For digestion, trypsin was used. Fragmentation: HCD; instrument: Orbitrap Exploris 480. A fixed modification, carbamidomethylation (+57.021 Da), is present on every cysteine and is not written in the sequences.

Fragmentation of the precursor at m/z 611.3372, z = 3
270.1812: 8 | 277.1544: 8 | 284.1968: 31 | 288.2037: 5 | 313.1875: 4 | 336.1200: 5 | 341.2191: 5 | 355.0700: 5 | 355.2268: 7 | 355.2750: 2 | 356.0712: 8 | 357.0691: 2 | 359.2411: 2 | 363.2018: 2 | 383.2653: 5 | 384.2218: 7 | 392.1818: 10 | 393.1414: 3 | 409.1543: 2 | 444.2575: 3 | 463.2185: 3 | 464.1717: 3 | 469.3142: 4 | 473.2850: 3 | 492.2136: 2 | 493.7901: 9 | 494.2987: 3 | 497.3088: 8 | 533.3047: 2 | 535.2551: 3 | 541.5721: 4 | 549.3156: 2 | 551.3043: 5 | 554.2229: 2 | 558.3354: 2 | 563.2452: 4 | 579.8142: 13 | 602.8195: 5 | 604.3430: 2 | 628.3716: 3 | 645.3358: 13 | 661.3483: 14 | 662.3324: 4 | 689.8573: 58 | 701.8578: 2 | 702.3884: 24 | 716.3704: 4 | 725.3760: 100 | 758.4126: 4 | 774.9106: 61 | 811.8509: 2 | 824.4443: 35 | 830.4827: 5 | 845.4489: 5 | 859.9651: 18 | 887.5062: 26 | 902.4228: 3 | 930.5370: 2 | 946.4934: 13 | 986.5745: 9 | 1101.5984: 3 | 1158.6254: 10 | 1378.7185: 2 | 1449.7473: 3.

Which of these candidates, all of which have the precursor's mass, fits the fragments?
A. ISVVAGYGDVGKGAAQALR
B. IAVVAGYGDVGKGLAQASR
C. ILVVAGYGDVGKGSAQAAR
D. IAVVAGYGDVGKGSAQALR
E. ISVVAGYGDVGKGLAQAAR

D, which is IAVVAGYGDVGKGSAQALR.

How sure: 99%
Ion assignments:
ion	m/z
internal AVV	270.18
b3	284.20
y2	288.20
internal QAL	313.19
internal YGD	336.12
internal AVVA	341.22
y3	359.24
b4	383.27
internal AQAL	384.22
internal GYGD	393.14
y9++	444.26
y10++	493.79
y11++	551.30
y5	558.34
y12++	579.81
y13++	661.35
y14++	689.86
y7	702.39
y15-H2O++	716.37
y15++	725.38
y16++	774.91
y17++	824.44
y8	830.48
y18++	859.97
y9	887.51
y10	986.57
y11	1101.60
y12	1158.63
y14	1378.72
y15	1449.75